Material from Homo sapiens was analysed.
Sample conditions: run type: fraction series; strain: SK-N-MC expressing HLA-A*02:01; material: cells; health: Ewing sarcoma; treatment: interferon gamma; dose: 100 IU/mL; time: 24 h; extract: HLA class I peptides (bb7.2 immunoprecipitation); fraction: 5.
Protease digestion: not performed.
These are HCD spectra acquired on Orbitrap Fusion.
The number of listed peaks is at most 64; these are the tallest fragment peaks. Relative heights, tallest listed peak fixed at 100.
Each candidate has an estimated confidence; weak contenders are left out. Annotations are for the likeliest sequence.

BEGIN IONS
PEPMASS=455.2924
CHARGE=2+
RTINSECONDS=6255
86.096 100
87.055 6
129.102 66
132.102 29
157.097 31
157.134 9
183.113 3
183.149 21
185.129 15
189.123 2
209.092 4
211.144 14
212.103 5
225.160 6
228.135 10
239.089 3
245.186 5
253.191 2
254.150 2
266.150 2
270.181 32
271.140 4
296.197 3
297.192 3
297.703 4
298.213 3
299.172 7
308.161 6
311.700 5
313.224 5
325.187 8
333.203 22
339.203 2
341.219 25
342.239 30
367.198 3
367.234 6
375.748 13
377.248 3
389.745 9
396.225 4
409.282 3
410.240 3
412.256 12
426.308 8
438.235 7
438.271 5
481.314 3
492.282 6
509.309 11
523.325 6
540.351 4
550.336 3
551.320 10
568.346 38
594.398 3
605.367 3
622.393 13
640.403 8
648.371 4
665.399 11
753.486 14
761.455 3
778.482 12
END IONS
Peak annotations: 132.102 y1 +L, 245.186 y2 +L, 342.239 y3 +P, 640.403 y6 +ALN, 753.486 y7 +L, 157.097 b2 +GV, 270.181 b3 +L, 341.219 b4 +A, 568.346 b6 +LN, 665.399 b7 +P, 778.482 b8 +L, 438.271 y4-H2O, 550.336 b6-H2O, 551.320 b6-NH3, 648.371 b7-NH3, 761.455 b8-NH3, 129.102 a2, 313.224 a4, 540.351 a6, 157.134 int(LA-CO), 183.149 int(PL-CO), 185.129 int(LA), 211.144 int(PL), 212.103 int(NP), 228.135 int(LN), 298.213 int(LAL), 299.172 int(ALN), 325.187 int(LNP), 396.225 int(ALNP), 412.256 int(LALN), 86.096 imm L/I, 87.055 imm N
Top candidate: GVLALNPLL
ID confidence: 99%
Mods: none
Bonds covered: 6 of 8
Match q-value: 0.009
Protein match: Fucose mutarotase (FUOM, A2VDF0)
Location: 146-154
Protein's organism: Homo sapiens
Observed mass: 908.570 Da
Order not fixed by the main ion series: G1-V2, L5-N6